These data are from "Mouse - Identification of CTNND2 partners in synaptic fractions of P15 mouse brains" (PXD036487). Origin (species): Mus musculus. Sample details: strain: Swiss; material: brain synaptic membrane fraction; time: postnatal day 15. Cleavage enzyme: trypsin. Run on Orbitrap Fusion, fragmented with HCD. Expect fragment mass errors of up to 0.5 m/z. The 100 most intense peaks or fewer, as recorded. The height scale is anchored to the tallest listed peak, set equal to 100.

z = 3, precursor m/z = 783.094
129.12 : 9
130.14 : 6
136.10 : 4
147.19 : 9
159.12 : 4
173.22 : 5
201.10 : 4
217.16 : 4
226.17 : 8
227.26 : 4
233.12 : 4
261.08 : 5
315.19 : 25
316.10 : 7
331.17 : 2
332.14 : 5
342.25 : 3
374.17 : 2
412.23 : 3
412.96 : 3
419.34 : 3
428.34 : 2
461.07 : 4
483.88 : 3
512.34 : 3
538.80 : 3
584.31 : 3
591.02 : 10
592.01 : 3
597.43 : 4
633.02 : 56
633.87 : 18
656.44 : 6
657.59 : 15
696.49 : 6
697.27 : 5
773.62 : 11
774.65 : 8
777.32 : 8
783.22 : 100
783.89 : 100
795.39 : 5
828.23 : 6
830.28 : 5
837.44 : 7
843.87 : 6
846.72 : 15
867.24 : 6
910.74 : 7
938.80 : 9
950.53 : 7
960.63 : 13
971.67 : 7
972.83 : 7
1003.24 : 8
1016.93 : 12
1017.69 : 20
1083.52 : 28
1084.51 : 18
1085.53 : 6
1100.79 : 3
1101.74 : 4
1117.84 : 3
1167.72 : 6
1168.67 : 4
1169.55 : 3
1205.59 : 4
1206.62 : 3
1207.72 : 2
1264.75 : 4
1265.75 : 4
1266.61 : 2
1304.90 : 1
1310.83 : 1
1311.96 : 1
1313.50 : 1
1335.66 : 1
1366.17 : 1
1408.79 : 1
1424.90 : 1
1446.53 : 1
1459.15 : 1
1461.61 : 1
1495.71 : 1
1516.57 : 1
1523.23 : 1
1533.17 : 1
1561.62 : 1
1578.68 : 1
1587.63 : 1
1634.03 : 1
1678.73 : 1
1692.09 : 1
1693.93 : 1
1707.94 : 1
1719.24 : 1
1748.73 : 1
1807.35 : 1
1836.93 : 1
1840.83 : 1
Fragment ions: 147.19: y1 | 315.19: y3 | 428.34: y4 | 656.44: y6 | 1167.72: y11 | 584.31: y11^2 | 1264.75: y12 | 633.02: y12^2 | 938.80: y18^2 | 261.08: b2 | 1083.52: b10 | 591.02: b11^2 | 846.72: b16^2 | 960.63: b18^2 | 1016.93: b19^2 | 129.12: y1-H2O | 201.10: y2-NH3 | 837.44: b16-H2O^2 | 233.12: a2 | 777.32: parent-H2O^3 | 1084.51: b10 isotope | 1168.67: y11 isotope
Interpretation: MEPLRGSSPKPPGMILPMIPAK
Certainty: 90%
Also possible: n/a
Elemental formula: C105H179N27O27S3; Calculated mass: 2346.2626 Da; Share of listed intensity explained: 35%; Cleavages seen: 8 of 21; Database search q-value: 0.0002; Neutral mass: 2346.260 Da